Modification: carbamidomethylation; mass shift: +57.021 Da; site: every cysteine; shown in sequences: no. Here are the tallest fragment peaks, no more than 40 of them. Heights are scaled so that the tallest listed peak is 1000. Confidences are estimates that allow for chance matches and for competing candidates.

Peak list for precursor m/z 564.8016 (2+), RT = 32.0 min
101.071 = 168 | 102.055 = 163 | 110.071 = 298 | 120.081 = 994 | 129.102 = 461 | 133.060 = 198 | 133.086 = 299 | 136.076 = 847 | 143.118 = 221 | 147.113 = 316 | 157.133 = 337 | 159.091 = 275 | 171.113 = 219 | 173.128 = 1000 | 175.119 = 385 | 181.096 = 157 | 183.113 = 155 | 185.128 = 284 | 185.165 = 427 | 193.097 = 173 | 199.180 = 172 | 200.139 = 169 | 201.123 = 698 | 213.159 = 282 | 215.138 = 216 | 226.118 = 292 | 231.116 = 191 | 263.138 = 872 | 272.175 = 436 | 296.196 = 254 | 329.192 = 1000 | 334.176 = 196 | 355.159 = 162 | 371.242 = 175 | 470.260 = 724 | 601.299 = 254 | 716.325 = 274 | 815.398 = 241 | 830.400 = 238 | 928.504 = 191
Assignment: ISLVDMPPEK
Posterior probability: 99%
Theoretical neutral mass: 1127.5896 Da
Matched intensity: 31%
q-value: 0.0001
Precursor neutral mass: 1127.589 Da
Order not fixed by the main ion series: I1-S2, P7-E9
Explained peaks:
y1 147.11
y4 470.26
y5 601.30
y6 716.33
y7 815.40
b2 201.12
y1-H2O 129.10
b2-H2O 183.11
b3-H2O 296.20
a2 173.13
immonium E 102.06

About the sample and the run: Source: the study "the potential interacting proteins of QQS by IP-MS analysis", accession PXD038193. Species sampled: Arabidopsis thaliana. Sample conditions: material: anthers; time: flower stage 12-15; genotype: QQS overexpression (35S:QQS-GFP); extract: anti-GFP immunoprecipitation. The proteins had been digested by trypsin. Run on LTQ, fragmented with HCD.